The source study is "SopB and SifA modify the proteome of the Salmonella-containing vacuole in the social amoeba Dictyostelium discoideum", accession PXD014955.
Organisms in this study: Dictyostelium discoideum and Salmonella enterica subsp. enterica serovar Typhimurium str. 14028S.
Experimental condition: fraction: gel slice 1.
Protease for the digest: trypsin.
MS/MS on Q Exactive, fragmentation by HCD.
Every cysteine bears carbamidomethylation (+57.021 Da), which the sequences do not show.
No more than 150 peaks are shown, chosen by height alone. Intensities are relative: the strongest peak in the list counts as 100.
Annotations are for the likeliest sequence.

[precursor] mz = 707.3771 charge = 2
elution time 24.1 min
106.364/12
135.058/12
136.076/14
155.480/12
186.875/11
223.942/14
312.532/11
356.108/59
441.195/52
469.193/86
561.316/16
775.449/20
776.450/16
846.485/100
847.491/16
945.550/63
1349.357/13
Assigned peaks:
| m/z | ion |
|---|---|
| 356.108 | b3 |
| 441.195 | a4 |
| 469.193 | b4 |
| 561.316 | y5 |
| 775.449 | y7 |
| 776.450 | y7 13C |
| 846.485 | y8 |
| 847.491 | y8 13C |
| 945.550 | y9 |
What it could be:
1. (-17.03)-QDEIVATITALEK (90%)
Modifications: cyclisation to pyroglutamate on the N-terminus; Theoretical neutral mass: 1412.7399 Da; Backbone bonds with an ion: 5 of 12; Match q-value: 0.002; Protein: Dynein heavy chain, cytoplasmic (dhcA, P34036); Organism: Dictyostelium discoideum; Observed mass: 1412.740 Da; Stretches of unproven order: Q1-E3, T7-I8, T9-K13